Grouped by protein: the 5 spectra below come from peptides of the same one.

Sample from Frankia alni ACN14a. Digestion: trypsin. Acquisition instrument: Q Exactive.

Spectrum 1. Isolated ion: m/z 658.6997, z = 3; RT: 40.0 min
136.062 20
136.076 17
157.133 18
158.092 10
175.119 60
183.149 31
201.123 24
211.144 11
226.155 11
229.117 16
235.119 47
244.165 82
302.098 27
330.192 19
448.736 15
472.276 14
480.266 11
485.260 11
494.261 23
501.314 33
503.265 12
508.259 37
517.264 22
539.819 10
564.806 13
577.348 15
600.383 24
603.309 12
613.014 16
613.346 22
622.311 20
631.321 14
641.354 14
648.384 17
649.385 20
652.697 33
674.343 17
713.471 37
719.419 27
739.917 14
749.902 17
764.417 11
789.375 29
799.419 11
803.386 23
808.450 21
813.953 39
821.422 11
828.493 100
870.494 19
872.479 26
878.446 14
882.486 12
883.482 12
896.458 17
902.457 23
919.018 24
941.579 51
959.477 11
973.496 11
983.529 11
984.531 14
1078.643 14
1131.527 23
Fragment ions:
y1	175.119
y4	501.314
y5	600.383
y6	713.471
y7	828.493
y8	941.579
y9	1078.643
y9^2	539.819
y13^2	749.902
y14^2	813.953
y15^2	870.494
y16^2	919.018
y16^3	613.014
b2	235.119
b8	896.458
b8^2	448.736
b9^2	517.264
b11^2	631.321
y1-NH3	158.092
b3-H2O	330.192
b8-H2O	878.446
b9-H2O^2	508.259
b10-H2O^2	564.806
b11-H2O^2	622.311
parent-H2O^3	652.697
PI-CO internal	183.149
PI internal	211.144
y16^3 13C	613.346
Peptide call: HPIKGSFEHIDLVLVNR (prob. 99%)
Further peaks fit a co-eluting peptide: VEQHRLPQTYAAFAALR, charge 3, m/z 657.69; its peaks: b2 229.117, y5 577.348, y6 648.384, y7 719.419, y8 882.486, y9 983.529

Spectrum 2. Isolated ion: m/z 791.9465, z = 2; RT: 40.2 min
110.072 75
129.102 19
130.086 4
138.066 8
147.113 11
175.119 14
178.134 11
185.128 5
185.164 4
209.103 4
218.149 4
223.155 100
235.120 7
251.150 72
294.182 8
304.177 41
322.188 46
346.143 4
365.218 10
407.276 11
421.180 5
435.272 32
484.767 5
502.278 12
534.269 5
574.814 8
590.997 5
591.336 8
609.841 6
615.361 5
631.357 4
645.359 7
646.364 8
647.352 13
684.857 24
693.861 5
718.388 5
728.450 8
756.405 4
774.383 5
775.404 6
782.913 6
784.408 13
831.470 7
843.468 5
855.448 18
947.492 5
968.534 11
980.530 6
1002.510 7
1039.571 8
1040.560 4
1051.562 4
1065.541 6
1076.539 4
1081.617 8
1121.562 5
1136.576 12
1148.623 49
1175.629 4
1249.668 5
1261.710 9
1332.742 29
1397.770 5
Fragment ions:
y1	147.113
y2	294.182
y3	365.218
y4	502.278
y5	615.361
y6	728.450
y7	843.468
y8	980.530
y9	1051.562
y10	1148.623
y10^2	574.814
y11	1261.710
y11^2	631.357
y12	1332.742
b2	251.150
b3	322.188
b4	435.272
b8	855.448
b9	968.534
b9^2	484.767
b10	1081.617
b11^2	609.841
b12^2	645.359
y1-H2O	129.102
y1-NH3	130.086
b3-H2O	304.177
a2	223.155
a4	407.276
IA internal	185.128
AH internal	209.103
PAHDL internal	534.269
PAHDLL internal	647.352
immonium H	110.072
Peptide call: HIALPAHDLLHAFK (prob. 99%)

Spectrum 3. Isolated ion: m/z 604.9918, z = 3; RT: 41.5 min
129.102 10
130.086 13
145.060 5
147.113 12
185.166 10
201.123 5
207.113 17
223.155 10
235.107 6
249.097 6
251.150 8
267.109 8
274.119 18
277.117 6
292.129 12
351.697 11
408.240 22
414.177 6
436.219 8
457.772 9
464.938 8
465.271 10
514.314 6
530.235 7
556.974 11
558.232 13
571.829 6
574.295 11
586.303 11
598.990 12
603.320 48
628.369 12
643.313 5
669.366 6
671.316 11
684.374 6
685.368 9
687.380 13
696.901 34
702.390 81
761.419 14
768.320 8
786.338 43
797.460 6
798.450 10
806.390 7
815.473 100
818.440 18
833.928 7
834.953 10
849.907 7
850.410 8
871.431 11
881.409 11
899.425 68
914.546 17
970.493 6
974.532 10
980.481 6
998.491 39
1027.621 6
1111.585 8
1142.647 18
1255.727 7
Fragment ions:
y1	147.113
y5	603.320
y6	702.390
y6^2	351.697
y7	815.473
y7^2	408.240
y8	914.546
y8^2	457.772
y9	1027.621
y9^2	514.314
y10	1142.647
y10^2	571.829
y11	1255.727
y11^2	628.369
y12^2	696.901
y13^2	761.419
y14^2	834.953
y14^3	556.974
b2	145.060
b3	292.129
b5	558.232
b6	671.316
b7	786.338
b8	899.425
b9	998.491
b10	1111.585
b15^2	833.928
y1-H2O	129.102
y1-NH3	130.086
y6-H2O	684.374
y6-NH3	685.368
y7-H2O	797.460
y7-NH3	798.450
b3-H2O	274.119
b7-H2O	768.320
b8-H2O	881.409
b9-H2O	980.481
a5	530.235
a8	871.431
a9	970.493
parent-H2O^3	598.990
SF-CO internal	207.113
HI-CO internal	223.155
SF internal	235.107
EH-H2O internal	249.097
HI internal	251.150
EH internal	267.109
FE internal	277.117
FEH internal	414.177
Peptide call: GSFEHIDLVLVNRGEK (prob. 99%)

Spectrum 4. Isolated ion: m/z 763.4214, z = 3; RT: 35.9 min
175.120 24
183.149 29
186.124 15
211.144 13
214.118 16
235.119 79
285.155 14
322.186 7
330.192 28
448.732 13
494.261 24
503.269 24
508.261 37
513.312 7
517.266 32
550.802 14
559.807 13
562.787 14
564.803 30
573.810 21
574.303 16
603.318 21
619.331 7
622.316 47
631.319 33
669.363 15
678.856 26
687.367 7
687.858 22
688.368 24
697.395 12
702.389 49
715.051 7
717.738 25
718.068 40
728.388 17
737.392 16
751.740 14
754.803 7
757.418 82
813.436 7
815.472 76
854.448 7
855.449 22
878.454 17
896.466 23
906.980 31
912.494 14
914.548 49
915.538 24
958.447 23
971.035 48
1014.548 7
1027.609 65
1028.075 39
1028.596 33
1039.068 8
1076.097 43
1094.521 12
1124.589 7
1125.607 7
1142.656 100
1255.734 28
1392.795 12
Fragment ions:
y5	603.318
y6	702.389
y7	815.472
y8	914.548
y9	1027.609
y10	1142.656
y11	1255.734
y12	1392.795
y16^2	906.980
y17^2	971.035
y19^2	1076.097
y19^3	717.738
b2	235.119
b8	896.466
b8^2	448.732
b9^2	517.266
b10^2	573.810
b11^2	631.319
b12^2	687.858
b13^2	737.392
y10-NH3	1125.607
b3-H2O	330.192
b8-H2O	878.454
b9-H2O^2	508.261
b10-H2O^2	564.803
b11-H2O^2	622.316
b12-H2O^2	678.856
b13-H2O^2	728.388
parent-H2O^3	757.418
PI-CO internal	183.149
KG internal	186.124
PI internal	211.144
VN internal	214.118
y19^3 13C	718.068
Peptide call: HPIKGSFEHIDLVLVNRGEK (prob. 99%)

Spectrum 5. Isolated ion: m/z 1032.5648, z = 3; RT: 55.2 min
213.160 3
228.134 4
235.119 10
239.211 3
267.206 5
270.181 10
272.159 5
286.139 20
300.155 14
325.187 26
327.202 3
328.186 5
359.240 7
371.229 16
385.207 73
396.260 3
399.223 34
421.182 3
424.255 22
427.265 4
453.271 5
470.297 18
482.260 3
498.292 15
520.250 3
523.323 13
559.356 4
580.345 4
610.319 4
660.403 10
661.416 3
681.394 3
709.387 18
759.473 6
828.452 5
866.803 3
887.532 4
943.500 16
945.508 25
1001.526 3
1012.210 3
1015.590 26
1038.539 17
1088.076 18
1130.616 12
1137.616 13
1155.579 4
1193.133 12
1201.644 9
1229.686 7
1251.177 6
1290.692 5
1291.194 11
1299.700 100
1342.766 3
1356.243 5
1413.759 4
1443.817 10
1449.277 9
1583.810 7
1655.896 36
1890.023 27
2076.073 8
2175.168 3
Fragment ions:
y3	359.240
y5	559.356
y6	660.403
y7	759.473
y8	887.532
y9	1015.590
y10	1130.616
y11	1229.686
y12	1342.766
y13	1443.817
y15	1655.896
y15^2	828.452
y17	1890.023
y17^2	945.508
y19	2076.073
y19^2	1038.539
y20^2	1088.076
y21^2	1137.616
y22^2	1201.644
y23^2	1251.177
y24^2	1299.700
y25^2	1356.243
y26^2	1413.759
y27^2	1449.277
b3	270.181
b4	385.207
b5	498.292
y18-NH3^2	1001.526
y22-NH3^2	1193.133
y24-H2O^2	1290.692
y24-NH3^2	1291.194
a5	470.297
LV internal	213.160
VQ internal	228.134
PH internal	235.119
SIA internal	272.159
VAD internal	286.139
ADI internal	300.155
PVQ internal	325.187
VQV internal	327.202
LVD internal	328.186
VADI internal	399.223
GEPH internal	421.182
PVQV internal	424.255
PVQVV internal	523.323
PVQVVG internal	580.345
Peptide call: VVADIPVQVVGEPHPDTLVDQQVTSIALR (prob. 99%)

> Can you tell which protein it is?
Large ribosomal subunit protein bL25 (rplY, Q0RCD5).

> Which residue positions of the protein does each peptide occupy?
HIALPAHDLLHAFK (53-66), HPIKGSFEHIDLVLVNR (94-110), HPIKGSFEHIDLVLVNRGEK (94-113), GSFEHIDLVLVNRGEK (98-113), VVADIPVQVVGEPHPDTLVDQQVTSIALR (114-142).

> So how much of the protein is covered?
Sequence coverage is 29% (63 of 219 residues).